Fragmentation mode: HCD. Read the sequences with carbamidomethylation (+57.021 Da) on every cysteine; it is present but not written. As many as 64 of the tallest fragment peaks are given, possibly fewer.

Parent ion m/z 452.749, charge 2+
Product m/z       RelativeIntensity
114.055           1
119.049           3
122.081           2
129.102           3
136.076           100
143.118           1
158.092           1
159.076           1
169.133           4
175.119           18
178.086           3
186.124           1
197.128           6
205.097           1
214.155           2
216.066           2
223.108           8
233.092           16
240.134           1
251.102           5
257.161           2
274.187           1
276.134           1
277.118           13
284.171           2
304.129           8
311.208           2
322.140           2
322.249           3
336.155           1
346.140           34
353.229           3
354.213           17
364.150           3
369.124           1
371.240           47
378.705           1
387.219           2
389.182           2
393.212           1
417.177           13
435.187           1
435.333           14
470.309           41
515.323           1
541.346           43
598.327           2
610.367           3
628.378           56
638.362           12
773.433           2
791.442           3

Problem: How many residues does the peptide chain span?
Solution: 8 residues in total.

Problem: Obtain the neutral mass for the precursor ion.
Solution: (m/z − 1.00728) × 2 = 903.483 Da.

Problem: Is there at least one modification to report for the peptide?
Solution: Yes. Modification entry: acetylation on the N-terminus.

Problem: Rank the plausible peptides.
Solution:
1) [+42.0106]-AYSAVPVR (almost certain)

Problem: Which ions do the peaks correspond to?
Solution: 114.055: b1; 136.076: Imm-Y; 158.092: y1-NH3; 159.076: internal SA; 169.133: internal VP-CO; 175.119: y1; 197.128: internal VP; 223.108: internal YS-CO; 233.092: internal YS-H2O; 251.102: internal YS; 257.161: y2-NH3; 274.187: y2; 277.118: b2; 304.129: internal YSA-H2O; 322.140: internal YSA; 336.155: a3; 346.140: b3-H2O; 353.229: y3-H2O; 354.213: y3-NH3; 364.150: b3; 371.240: y3; 387.219: y7-H2O++; 417.177: b4-H2O; 435.187: b4; 470.309: y4; 541.346: y5; 610.367: y6-H2O; 628.378: y6; 773.433: y7-H2O; 791.442: y7

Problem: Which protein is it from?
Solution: Ribosome-recycling factor, mitochondrial (MRRF, Q96E11), residues 46 to 53.